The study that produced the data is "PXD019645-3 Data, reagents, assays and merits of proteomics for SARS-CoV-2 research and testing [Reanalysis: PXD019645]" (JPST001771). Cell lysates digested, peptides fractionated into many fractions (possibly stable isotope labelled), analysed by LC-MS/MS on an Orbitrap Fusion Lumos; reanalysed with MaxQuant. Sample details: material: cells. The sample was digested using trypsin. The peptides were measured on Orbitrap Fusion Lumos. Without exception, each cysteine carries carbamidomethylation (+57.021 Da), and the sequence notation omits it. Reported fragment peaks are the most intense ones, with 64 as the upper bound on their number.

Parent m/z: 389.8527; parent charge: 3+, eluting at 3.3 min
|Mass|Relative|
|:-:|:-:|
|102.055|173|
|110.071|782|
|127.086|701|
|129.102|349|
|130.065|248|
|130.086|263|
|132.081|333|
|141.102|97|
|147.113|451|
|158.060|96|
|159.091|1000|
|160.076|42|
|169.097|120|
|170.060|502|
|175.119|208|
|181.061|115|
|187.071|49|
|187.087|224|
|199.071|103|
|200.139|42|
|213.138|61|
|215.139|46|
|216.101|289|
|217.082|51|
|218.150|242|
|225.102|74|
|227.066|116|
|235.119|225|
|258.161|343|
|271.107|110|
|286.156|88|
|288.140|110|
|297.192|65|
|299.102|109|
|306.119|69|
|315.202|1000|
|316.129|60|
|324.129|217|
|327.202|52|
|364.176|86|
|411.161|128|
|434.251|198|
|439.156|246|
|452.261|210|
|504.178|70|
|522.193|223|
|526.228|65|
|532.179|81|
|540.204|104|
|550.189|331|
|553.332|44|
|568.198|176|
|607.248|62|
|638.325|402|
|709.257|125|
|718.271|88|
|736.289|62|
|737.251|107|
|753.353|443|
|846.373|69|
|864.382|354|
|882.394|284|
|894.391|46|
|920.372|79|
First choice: VWEDGEHPAK
Assignment confidence: confident
Close rivals: none found
Monoisotopic mass: 1166.5356 Da; Bond coverage: 7 of 9; Neutral mass: 1166.536 Da
Interpreted peaks:
  102.055 imm(E)
  110.071 imm(H)
  129.102 y_1-H2O
  130.086 y_1-NH3
  141.102 int. PA-CO
  147.113 y_1
  159.091 imm(W)
  169.097 int. PA
  187.071 int. GE
  200.139 y_2-H2O
  218.150 y_2
  235.119 int. HP
  258.161 a_2
  286.156 b_2
  297.192 y_3-H2O
  306.119 int. GEH-H2O
  315.202 y_3
  316.129 int. WE
  324.129 int. GEH
  434.251 y_4-H2O
  439.156 int. DGEH
  452.261 y_4
  526.228 y_9-NH3^2
  638.325 y_6
  753.353 y_7
  864.382 y_8-H2O
  882.394 y_8